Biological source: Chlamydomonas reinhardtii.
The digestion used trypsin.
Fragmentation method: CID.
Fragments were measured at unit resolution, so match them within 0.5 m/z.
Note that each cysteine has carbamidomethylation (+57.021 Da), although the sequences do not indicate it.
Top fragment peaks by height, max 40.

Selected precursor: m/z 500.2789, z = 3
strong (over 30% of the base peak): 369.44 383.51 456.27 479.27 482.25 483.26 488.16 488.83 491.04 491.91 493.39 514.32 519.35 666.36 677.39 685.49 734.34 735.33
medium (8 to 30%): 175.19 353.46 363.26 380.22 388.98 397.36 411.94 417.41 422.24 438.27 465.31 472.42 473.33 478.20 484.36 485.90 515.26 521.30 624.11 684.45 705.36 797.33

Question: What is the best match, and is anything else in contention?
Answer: KHMVGLVGYPNVGK
How sure: 0.99

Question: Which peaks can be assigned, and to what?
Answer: b3-NH3 380.22, b7(2+) 383.51, b3 397.36, b8(2+) 411.94, y8(2+) or y4 417.41, b4-H2O 478.20, b4-NH3 479.27, b9(2+) 493.39, y5 514.32, y5 13C 515.26, b6 666.36, y6 677.39, y7 734.34, y7 13C 735.33